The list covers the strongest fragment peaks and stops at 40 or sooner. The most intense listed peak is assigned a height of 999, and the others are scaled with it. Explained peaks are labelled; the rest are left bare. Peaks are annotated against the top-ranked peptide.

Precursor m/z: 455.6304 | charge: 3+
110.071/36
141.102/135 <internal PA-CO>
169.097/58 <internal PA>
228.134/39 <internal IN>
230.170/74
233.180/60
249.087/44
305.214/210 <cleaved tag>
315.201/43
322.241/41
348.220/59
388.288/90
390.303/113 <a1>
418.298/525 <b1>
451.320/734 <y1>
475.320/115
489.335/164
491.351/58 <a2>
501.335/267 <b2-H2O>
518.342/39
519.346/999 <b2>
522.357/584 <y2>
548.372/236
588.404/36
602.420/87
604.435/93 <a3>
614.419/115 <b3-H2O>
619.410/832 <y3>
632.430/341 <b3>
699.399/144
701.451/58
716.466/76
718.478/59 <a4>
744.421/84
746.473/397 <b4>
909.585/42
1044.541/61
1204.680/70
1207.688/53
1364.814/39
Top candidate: (+304.21)-LTINPAK(+304.21)
Est. probability: 99%
Molecular formula: C50[13C]14H111N11[15N]4O16; Matched intensity: 76%; Backbone bonds with an ion: 6 of 6; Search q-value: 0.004; Precursor neutral mass: 1363.869 Da

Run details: The biological source of the sample is Rattus norvegicus. Sample details: material: hippocampus; time: aged (70 weeks old at start); tmt mix: ethanol gavage and water gavage rats; fraction: 5. The peptides result from digestion with trypsin. Spectrometer: Q Exactive HF.